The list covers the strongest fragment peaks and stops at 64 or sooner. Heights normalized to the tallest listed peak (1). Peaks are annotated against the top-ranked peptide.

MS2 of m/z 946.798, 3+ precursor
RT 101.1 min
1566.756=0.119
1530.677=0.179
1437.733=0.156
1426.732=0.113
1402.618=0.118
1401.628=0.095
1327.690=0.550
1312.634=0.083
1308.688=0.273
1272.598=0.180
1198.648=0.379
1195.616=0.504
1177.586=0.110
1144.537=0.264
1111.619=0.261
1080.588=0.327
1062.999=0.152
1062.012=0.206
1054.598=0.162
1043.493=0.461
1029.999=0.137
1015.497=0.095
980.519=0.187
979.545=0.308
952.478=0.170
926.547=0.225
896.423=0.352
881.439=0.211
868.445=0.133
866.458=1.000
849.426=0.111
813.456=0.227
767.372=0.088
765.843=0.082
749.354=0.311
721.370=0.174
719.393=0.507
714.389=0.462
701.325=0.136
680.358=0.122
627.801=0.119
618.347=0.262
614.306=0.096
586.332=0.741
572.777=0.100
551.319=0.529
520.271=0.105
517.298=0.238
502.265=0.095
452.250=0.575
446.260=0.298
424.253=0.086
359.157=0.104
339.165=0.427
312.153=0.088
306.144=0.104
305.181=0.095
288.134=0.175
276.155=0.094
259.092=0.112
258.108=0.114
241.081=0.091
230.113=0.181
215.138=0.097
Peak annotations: 276.155 = y2 | 446.260 = y4 | 517.298 = y5 | 618.347 = y6 | 719.393 = y7 | 866.458 = y8 | 979.545 = y9 | 1080.588 = y10 | 1195.616 = y11 | 1308.688 = y12 | 1437.733 = y13 | 749.354 = b7 | 896.423 = b8 | 1043.493 = b9 | 1144.537 = b10 | 572.777 = b10 2+ | 1272.598 = b11 | 1401.628 = b12 | 701.325 = b12 2+ | 1530.677 = b13 | 765.843 = b13 2+ | 849.426 = y8-NH3 | 627.801 = b11-H2O 2+ | 1015.497 = a9 | 215.138 = int(TL) | 230.113 = int(TQ) | 241.081 = int(EE-H2O) | 258.108 = int(QE) | 259.092 = int(EE) | 359.157 = int(TQE)
Leading candidate: GDGTRVYFFTQEELDTLFTTAGLEK
Match probability: 0.99
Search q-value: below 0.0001

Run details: The sample was prepared from Homo sapiens. The study asks which proteins interact with the previously uncharacterised protein CYYR1. HEK293 cells were transfected with GFP-CYYR1 or GFP alone, and lysates were purified on GFP-Trap resin and compared by label-free quantitative proteomics, with five biological replicates per condition. Sample conditions: strain: HEK293; material: cell lysate; extract: GFP-Trap affinity pull-down. Peptides were produced with trypsin as the protease. Which instrument and fragmentation? Q Exactive HF-X and HCD.